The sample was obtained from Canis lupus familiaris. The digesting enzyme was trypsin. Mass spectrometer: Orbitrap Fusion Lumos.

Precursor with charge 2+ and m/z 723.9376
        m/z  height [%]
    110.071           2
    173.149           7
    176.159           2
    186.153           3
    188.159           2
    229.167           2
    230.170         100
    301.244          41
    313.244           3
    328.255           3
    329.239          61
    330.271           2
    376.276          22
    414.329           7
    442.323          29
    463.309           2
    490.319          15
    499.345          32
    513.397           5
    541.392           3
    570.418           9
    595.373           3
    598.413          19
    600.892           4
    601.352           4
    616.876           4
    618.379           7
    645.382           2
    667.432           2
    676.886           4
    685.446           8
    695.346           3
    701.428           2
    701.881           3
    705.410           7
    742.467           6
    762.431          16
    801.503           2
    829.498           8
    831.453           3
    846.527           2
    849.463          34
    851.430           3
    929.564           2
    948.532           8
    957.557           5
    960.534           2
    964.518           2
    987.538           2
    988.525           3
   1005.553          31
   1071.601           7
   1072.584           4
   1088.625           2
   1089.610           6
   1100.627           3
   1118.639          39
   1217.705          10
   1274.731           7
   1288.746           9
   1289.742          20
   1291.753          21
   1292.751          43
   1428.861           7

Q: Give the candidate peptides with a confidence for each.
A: [TMT6plex]-VLGVSGSQNK[TMT6plex] 99%

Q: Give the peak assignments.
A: 230.170 -> whole tag, 301.244 -> a1, 329.239 -> b1, 376.276 -> y1, 414.329 -> a2, 442.323 -> b2, 490.319 -> y2, 499.345 -> b3, 570.418 -> a4, 598.413 -> b4, 601.352 -> y3-NH3, 618.379 -> y3, 667.432 -> b5-H2O, 685.446 -> b5, 705.410 -> y4, 742.467 -> b6, 762.431 -> y5, 801.503 -> a7, 829.498 -> b7, 831.453 -> y6-H2O, 849.463 -> y6, 929.564 -> a8, 948.532 -> y7, 957.557 -> b8, 987.538 -> y8-H2O, 988.525 -> y8-NH3, 1005.553 -> y8, 1071.601 -> b9, 1100.627 -> y9-H2O, 1118.639 -> y9

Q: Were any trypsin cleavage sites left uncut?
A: Missed cleavages: none.

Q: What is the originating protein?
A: Phospholipase A2 (PLA2G4A, A0A8C0LRN9), residues 404 to 413.